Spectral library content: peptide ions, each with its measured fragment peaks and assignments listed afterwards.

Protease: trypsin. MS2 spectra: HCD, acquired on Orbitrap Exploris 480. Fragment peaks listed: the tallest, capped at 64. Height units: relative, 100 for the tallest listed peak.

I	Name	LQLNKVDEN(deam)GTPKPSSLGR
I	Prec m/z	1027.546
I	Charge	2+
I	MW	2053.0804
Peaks
113.228 : 4.4
114.174 : 27.4
114.229 : 39.5
114.285 : 19.5
129.102 : 10.9
131.118 : 4.9
175.118 : 7.8 y1+
225.121 : 3.7 b2-NH3+
226.118 : 4.3
232.140 : 8.0 y2+
242.149 : 27.2 b2+
243.145 : 9.2 internal NK
339.204 : 3.2
345.224 : 3.0 y3+
355.233 : 8.4 b3+
432.257 : 3.0 y4+
469.276 : 6.8 b4+
580.341 : 3.8 b5-NH3+
597.371 : 7.9 b5+
616.340 : 50.8 y6+
678.428 : 4.5 b6-H2O+
679.421 : 5.2
696.439 : 25.9 b6+
793.408 : 8.3 y15++
794.425 : 4.3
811.465 : 26.4 b7+
841.487 : 46.2 y8+
841.920 : 2.9 y16-NH3++
850.436 : 12.4 y16++
850.932 : 14.9 y16++ M+1
897.972 : 3.1 y17-H2O++
898.476 : 4.1 y17-H2O++ M+1
906.976 : 24.1 y17++
940.509 : 8.6 b8+
942.534 : 6.0 y9+
955.374 : 3.0
962.503 : 4.5
962.985 : 4.3
971.011 : 5.3 y18++
976.487 : 4.0
999.556 : 54.1 y10+
1001.550 : 5.5
1005.527 : 8.5
1010.036 : 12.9
1011.021 : 4.0
1011.158 : 3.0
1011.708 : 3.2
1018.546 : 46.8 prec-H2O++
1019.041 : 100.0 prec-NH3++
1020.022 : 20.6
1022.463 : 3.2
1055.533 : 32.6 b9+
1112.546 : 3.0 b10+
1114.579 : 15.4 y11+
1195.595 : 4.9 b11-H2O+
1213.600 : 15.7 b11+
1243.626 : 29.6 y12+
1341.618 : 3.1 y13-NH3+
1358.655 : 38.9 y13+
1438.753 : 15.2 b13+
1457.719 : 26.4 y14+
1585.804 : 5.9 y15+
1699.871 : 6.4 y16+
1812.929 : 3.8 y17+
END
Confidence: very strong